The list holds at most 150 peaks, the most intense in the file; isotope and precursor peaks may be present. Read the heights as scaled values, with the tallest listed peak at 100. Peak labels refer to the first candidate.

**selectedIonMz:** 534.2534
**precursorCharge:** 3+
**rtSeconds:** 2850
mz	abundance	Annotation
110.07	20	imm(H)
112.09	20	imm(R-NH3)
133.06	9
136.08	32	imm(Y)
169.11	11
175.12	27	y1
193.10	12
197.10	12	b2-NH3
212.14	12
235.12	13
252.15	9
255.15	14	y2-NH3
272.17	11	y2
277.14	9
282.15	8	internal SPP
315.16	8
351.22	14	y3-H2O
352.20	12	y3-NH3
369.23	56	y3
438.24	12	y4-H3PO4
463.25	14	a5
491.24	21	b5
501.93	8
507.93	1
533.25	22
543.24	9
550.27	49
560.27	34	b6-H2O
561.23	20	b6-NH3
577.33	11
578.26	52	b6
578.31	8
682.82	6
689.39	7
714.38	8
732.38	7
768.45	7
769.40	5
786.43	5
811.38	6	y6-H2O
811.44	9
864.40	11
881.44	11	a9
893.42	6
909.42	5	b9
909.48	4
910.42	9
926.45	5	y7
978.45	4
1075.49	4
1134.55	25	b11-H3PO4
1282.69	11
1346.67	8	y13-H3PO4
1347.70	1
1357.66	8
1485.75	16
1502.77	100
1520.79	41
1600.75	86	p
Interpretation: RGYGGSPPHRS[Phospho]PPR
Match confidence: high
Close rivals: RGYGGS[Phospho]PPHRSPPR, very low
Molecular formula: C65H102N25O21P | Calculated mass: 1599.7420 Da | Bonds covered: 7 of 13 | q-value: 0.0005 | Precursor neutral mass: 1599.738 Da | Residues the ladder does not order: R1-G5, P8-H9, R10-S11

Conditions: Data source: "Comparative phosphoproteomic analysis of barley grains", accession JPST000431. The digesting enzyme was trypsin. Measured on TripleTOF 5600.